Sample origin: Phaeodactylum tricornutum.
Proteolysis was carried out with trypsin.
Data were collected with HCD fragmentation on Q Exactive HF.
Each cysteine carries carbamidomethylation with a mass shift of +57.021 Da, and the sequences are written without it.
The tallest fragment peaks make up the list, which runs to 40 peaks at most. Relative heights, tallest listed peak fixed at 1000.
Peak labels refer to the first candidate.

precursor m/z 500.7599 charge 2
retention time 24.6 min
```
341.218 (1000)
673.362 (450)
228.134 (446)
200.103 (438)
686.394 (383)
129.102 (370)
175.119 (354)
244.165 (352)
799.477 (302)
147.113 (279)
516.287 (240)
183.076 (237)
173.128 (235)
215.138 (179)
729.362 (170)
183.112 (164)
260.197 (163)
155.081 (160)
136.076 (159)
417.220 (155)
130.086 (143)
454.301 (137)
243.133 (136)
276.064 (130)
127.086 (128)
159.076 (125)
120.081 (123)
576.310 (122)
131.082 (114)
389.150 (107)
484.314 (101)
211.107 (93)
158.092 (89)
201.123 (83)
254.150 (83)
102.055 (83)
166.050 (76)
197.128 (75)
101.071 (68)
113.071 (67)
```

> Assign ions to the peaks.
y1 147.113 | y2 244.165 | y3 341.218 | y4 454.301 | y6 729.362 | b2 159.076 | y1-H2O 129.102 | y1-NH3 130.086 | b3-H2O 254.150 | a2 131.082 | int ICD 389.150

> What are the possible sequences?
ASICDIPPK
Assignment confidence: 99%

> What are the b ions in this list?
b2.

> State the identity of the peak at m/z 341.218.
The ion at m/z 341.218 is y3, corresponding to the last 3 residues (PPK), charge 1+.